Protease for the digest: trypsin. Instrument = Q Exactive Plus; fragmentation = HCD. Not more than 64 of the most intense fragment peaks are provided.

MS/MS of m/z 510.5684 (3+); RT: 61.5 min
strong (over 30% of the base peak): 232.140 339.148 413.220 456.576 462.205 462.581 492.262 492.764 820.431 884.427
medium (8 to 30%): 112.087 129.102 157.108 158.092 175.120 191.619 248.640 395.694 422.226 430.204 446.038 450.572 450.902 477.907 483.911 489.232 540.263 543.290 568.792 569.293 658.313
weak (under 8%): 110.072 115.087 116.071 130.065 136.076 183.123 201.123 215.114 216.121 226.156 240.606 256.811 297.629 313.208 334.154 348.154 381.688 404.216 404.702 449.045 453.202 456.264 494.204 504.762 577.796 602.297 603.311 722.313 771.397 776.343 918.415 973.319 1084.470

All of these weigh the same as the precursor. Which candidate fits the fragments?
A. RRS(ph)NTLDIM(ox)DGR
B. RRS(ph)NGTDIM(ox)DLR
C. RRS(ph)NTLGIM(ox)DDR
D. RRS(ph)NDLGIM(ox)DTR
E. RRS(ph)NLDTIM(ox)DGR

A, RRS(ph)NTLDIM(ox)DGR. Matched fragment ions of the b and y series: 11 for A, 5 for B, 8 for C, 5 for D and 8 for E.

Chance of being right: 0.99
Peak assignments: [(112.087, "imm(R-NH3)"), (157.108, "b2++"), (158.092, "y1-NH3"), (175.120, "y1"), (191.619, "b3-H3PO4++"), (215.114, "y2-NH3"), (232.140, "y2"), (240.606, "b3++"), (248.640, "b4-H3PO4++"), (297.629, "b4++"), (313.208, "b2"), (339.148, "b5-H2O++"), (348.154, "b5++"), (395.694, "b6-H2O++"), (404.702, "b6++"), (413.220, "b7-H3PO4++"), (430.204, "y4-CH4SO"), (453.202, "b7-H2O++"), (462.205, "b7++"), (477.907, "precursor-H3PO4+++"), (489.232, "precursor-CH4SO+++"), (494.204, "y4"), (543.290, "b9-H3PO4++"), (658.313, "y6-CH4SO"), (722.313, "y6"), (771.397, "y7-CH4SO")]